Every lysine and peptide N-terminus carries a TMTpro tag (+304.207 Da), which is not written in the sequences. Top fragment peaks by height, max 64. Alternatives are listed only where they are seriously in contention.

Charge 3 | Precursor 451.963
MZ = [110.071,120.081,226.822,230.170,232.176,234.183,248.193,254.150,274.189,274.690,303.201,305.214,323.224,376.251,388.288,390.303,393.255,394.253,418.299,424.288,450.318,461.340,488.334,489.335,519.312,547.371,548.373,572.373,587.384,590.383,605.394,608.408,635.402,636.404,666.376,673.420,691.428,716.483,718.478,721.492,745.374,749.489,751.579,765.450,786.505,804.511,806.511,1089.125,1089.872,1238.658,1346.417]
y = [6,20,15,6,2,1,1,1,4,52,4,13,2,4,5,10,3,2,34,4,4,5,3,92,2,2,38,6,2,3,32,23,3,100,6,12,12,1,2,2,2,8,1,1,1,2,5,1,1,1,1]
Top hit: IAFLGPK (fairly high, 95%)
PTMs: only the fixed ones
Chemical formula: C53[13C]14H110N10[15N]4O14
Explained intensity: 78%
Cleavages seen: 5 of 6
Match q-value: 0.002
Residues whose order the peaks leave open: P6-K7
Peak identities:
120.081 imm(F)
274.690 y2++
303.201 y3++
305.214 intact tag
390.303 a1+
418.299 b1+
461.340 a2+
489.335 b2+
548.373 y2+
587.384 y3-H2O+
605.394 y3+
608.408 a3+
636.404 b3+
718.478 y4+
721.492 a4+
749.489 b4+
806.511 b5+

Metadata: Proteins were proteolysed with trypsin. Measurements were performed with Orbitrap Fusion Lumos as the instrument.